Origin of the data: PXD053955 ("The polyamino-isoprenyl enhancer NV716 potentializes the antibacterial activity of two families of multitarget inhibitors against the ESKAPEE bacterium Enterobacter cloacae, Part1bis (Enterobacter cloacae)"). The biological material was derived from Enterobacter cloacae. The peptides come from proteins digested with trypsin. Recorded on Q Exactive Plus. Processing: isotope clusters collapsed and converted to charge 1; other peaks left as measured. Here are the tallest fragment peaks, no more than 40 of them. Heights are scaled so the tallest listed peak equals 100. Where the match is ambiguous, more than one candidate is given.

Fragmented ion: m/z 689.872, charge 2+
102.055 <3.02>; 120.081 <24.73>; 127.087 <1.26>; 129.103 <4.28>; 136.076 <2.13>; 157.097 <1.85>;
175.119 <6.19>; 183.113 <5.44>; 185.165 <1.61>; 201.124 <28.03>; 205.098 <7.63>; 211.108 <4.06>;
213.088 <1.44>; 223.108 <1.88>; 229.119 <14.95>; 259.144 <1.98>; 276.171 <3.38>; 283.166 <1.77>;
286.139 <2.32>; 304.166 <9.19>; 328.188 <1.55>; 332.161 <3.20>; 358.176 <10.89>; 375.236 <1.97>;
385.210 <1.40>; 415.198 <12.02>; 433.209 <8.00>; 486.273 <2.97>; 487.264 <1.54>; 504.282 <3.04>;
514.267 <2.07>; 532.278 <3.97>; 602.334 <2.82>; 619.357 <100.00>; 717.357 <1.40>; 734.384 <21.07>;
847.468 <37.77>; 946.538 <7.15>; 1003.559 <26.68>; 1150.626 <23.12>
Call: EVFGVLDPFSIR
Est. probability: 99%
Modifications: none; Calculated mass: 1377.7293 Da; Backbone bonds with an ion: 8 of 11; Protein match: Aspartokinase (lysC, A0A144RNX9)
Peak annotations:
y1: 175.119
y3: 375.236
y5: 619.357
y6: 734.384
y7: 847.468
y8: 946.538
y9: 1003.559
y10: 1150.626
b2: 229.119
b4: 433.209
b5: 532.278
y5-NH3: 602.334
y6-NH3: 717.357
b2-H2O: 211.108
b3-H2O: 358.176
b4-H2O: 415.198
b5-H2O: 514.267
a1: 102.055
a2: 201.124
a5: 504.282
int GV-CO: 129.103
int GV: 157.097
int FG: 205.098
int DP: 213.088
int VFG: 304.166
int VLD: 328.188
int PFS: 332.161
int GVLD: 385.210
imm. F: 120.081